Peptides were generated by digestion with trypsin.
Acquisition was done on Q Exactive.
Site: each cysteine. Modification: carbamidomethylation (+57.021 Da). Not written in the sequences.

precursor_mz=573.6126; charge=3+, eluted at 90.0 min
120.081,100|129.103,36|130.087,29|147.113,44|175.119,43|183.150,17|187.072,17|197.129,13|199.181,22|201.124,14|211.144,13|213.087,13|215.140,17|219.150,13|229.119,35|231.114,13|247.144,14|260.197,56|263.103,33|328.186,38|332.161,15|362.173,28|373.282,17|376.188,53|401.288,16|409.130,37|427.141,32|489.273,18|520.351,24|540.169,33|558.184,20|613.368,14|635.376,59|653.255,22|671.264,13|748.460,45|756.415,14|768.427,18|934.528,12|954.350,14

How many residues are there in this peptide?
14 residues in total.

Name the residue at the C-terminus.
Lysine, written K.

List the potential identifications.
ECHMLNGEIDFILK, probability 0.99

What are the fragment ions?
Imm-F (120.081); y(1)-H2O (129.103); y(1)-NH3 (130.087); y(1) (147.113); internal-GE (187.072); internal-ID-CO (201.124); internal-ID (229.119); y(2) (260.197); internal-DF (263.103); y(3) (373.282); internal-IDF (376.188); b(3)-H2O (409.130); b(3) (427.141); internal-IDFI (489.273); y(4) (520.351); b(4)-H2O (540.169); b(4) (558.184); y(5) (635.376); b(5)-H2O (653.255); b(5) (671.264); y(6) (748.460); y(8) (934.528); b(8)-NH3 (954.350)

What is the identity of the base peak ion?
The identity of the m/z 120.081 peak is Imm-F: the immonium ion of phenylalanine.